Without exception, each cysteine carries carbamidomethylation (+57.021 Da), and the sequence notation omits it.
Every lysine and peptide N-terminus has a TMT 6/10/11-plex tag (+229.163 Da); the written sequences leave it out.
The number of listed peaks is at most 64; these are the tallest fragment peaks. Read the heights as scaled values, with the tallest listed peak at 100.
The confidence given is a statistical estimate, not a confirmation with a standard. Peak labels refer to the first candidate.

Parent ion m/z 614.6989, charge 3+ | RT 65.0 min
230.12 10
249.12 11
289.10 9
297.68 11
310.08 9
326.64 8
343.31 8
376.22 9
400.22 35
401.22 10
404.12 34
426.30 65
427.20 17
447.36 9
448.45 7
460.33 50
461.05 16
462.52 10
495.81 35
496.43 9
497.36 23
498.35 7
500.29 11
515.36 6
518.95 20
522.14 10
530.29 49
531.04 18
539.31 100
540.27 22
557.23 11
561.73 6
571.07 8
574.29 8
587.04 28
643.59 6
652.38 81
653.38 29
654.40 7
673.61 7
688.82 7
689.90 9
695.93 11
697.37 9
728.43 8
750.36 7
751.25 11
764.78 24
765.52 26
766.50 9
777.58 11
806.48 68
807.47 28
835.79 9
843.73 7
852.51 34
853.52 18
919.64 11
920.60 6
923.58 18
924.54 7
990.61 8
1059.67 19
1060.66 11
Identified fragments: 289.10: y2 | 326.64: y5^2 | 343.31: b1 | 400.22: b2 | 401.22: b2 M+1 | 426.30: y3 | 427.20: y3 M+1 | 460.33: b7^2 | 462.52: y8^2 | 495.81: b8^2 | 497.36: b3 | 498.35: b3 M+1 | 518.95: y9^2 | 530.29: b9-18^2 | 539.31: y4 | 540.27: y4 M+1 | 587.04: b10-18^2 | 643.59: b11-18^2 | 652.38: y5 | 653.38: y5 M+1 | 673.61: y12^2 | 750.36: y14^2 | 765.52: y6 | 766.50: y6 M+1 | 777.58: b13^2 | 806.48: b6 | 807.47: b6 M+1 | 852.51: y7 | 853.52: y7 M+1 | 919.64: b7 | 920.60: b7 M+1 | 923.58: y8 | 924.54: y8 M+1 | 990.61: b8 | 1059.67: b9-18 | 1060.66: b9-18 M+1
Peptide call: IGPPPDLASLLLHNR
Reliability: very high
Elemental formula: C81[13C]4H141N22[15N]O22
Calculated monoisotopic mass: 1841.0726 Da
Error: +1.2 ppm
Share of listed intensity explained: 75%
Cleavages seen: 11 of 14
Protein match: ATP-dependent Clp protease proteolytic subunit (PECAL_3P13490, A0A8J2SEL5)
Taxon: Pelagomonas calceolata

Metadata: The sample under study is from Pelagomonas calceolata. The sample: strain: CCMP1756; material: cells; medium: Aquil synthetic seawater; mixed conditions: iron replete, deplete and resupply at high and low light, day and night, plus pooled reference; fraction: 9. Proteins were cut into peptides with trypsin. Peptides were fragmented with CID and the spectra were recorded on LTQ Orbitrap Velos. Fragment masses are of low resolution, good to about 0.5 m/z.